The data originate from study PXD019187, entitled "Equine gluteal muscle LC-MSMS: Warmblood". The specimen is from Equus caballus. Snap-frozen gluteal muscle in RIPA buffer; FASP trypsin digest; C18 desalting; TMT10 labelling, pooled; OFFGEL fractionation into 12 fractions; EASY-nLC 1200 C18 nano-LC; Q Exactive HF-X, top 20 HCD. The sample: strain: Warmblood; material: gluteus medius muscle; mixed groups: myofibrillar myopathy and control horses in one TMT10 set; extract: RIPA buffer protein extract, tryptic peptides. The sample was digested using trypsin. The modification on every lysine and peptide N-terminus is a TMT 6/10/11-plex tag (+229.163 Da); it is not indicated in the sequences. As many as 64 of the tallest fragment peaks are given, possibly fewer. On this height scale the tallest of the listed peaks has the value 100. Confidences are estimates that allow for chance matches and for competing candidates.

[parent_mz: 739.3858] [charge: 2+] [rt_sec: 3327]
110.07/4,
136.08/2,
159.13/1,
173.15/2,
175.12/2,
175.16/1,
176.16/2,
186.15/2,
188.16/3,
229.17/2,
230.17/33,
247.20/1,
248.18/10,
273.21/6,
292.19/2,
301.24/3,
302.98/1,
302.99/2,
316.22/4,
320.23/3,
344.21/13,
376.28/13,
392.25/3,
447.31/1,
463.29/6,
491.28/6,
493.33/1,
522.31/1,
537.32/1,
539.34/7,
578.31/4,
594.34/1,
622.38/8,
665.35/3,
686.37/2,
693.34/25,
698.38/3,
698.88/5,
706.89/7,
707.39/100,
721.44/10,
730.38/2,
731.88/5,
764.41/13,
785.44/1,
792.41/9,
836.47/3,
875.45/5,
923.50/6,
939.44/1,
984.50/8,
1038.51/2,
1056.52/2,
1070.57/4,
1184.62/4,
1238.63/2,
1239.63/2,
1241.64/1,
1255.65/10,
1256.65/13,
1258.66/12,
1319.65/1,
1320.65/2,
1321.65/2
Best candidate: NFSDVM[+15.9949]YK
Estimated confidence: 99%
Modified residues: oxidation on M6; Chemical formula: C61[13C]8H106N12[15N]2O19S; Calculated monoisotopic mass: 1476.7688 Da; Error: -8.0 ppm; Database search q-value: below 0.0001; Source protein: Nebulin (NEB, F6U1P4); Protein positions: 834-841; Species: Equus caballus; Measured neutral mass: 1476.757 Da
Ion assignments: Y immonium = 136.08, intact tag = 230.17, a1 = 316.22, b1 = 344.21, y1 = 376.28, a2 = 463.29, b2 = 491.28, y2-NH3 = 522.31, y2 = 539.34, b3 = 578.31, y3-CH4SO = 622.38, a4 = 665.35, y3 = 686.37, b4 = 693.34, parent-CH4SO²⁺ = 707.39, y4-CH4SO = 721.44, parent-H2O²⁺ = 730.38, a5 = 764.41, y4 = 785.44, b5 = 792.41, y5-CH4SO = 836.47, b6-CH4SO = 875.45, y6-CH4SO = 923.50, b6 = 939.44, b7-CH4SO = 1038.51, y7-CH4SO = 1070.57